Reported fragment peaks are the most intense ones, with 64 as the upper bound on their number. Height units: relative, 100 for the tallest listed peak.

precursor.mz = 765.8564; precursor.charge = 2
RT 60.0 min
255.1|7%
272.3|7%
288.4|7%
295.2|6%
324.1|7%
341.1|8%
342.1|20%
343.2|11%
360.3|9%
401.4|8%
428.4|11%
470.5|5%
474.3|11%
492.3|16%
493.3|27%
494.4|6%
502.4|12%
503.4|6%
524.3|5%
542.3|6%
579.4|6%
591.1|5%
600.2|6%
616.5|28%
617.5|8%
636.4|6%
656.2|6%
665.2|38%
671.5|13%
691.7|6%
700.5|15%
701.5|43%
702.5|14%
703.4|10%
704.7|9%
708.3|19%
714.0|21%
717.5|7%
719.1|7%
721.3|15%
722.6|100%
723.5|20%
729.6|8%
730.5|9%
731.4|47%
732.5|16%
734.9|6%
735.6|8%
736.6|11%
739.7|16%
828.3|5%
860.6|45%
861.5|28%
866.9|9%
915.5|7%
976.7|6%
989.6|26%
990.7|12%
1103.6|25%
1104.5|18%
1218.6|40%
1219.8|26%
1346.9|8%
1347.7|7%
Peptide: SPQDNEEDNTIIR
Confidence in the match: almost certain, 99%
Alternatives: none close
Chemical formula: C61H99N19O27
Calculated mass: 1529.6958 Da
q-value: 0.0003
Source protein: Uncharacterized protein (LOC123140780, A0A3B6QBZ0)
Residues: 249-261
Measured neutral mass: 1529.698 Da
Stretches of unproven order: P2-Q3, I12-R13
Peaks accounted for: 722.6 y12^2+, 731.4 y6, 860.6 y7, 1218.6 y10, 665.2 y11-18^2+, 616.5 y5, 861.5 y7 isotope, 989.6 y8, 1219.8 y10 isotope, 1103.6 y9, 1104.5 y9 isotope, 732.5 y6 isotope, 671.5 b6, 990.7 y8 isotope, 502.4 y4, 428.4 b4, 401.4 y3, 617.5 y5 isotope, 288.4 y2, 915.5 b8, 295.2 b3-18, 542.3 b5, 524.3 b5-18

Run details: Species listed for the study: Triticum aestivum and [Pennisetum] glaucum subsp. monodii. Conditions of this sample: extract: total protein, SDS-PAGE pre-fractionated, in-gel tryptic digest. Protein cleavage by trypsin. Setup: LTQ Orbitrap Elite, CID. Fragment masses are of low resolution, good to about 0.5 m/z.